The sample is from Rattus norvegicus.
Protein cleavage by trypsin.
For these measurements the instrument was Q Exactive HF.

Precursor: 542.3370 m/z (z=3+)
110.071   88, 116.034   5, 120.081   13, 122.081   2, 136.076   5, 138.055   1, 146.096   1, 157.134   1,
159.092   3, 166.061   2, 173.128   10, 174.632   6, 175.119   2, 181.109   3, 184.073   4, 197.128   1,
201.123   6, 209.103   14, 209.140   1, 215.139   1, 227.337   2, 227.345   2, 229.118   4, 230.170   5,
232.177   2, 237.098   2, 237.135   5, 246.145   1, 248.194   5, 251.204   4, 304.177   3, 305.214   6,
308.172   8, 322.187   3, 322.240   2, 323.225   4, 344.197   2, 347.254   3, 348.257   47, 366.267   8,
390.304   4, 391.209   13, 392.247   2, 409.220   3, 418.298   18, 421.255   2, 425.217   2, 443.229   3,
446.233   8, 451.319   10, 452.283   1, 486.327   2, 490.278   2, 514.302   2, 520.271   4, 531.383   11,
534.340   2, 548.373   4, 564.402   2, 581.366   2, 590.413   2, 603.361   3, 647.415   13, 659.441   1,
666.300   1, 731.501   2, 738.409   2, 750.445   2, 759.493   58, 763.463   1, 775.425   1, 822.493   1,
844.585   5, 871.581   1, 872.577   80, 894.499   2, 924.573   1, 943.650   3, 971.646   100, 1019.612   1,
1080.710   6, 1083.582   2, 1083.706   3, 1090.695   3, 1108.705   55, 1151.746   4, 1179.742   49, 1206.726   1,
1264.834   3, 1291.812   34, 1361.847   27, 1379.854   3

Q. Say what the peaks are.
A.
110.071: immonium H
116.034: y1-NH3
173.128: internal-IS-CO
181.109: internal-HA-CO
201.123: internal-IS
209.103: internal-HA
209.140: internal-VH-CO
229.118: y2-NH3
237.135: internal-VH
246.145: y2
305.214: intact tag
308.172: internal-VHA
322.187: internal-HAI
390.304: a1
409.220: internal-HAIS
418.298: b1
421.255: internal-LVHA
531.383: b2
581.366: b8-H2O++
731.501: a4
759.493: b4
844.585: a5
872.577: b5
943.650: a6
971.646: b6
1080.710: a7
1090.695: b7-H2O
1108.705: b7
1151.746: a8
1179.742: b8
1361.847: b10-H2O
1379.854: b10

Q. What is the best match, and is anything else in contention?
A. [+304.2071]-ILDLLVHAISIN
Conf.: high, 99%

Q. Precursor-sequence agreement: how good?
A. Taking 542.3368 as the calculated m/z, the error equals +0.5 ppm.

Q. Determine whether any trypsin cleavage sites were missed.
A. None present.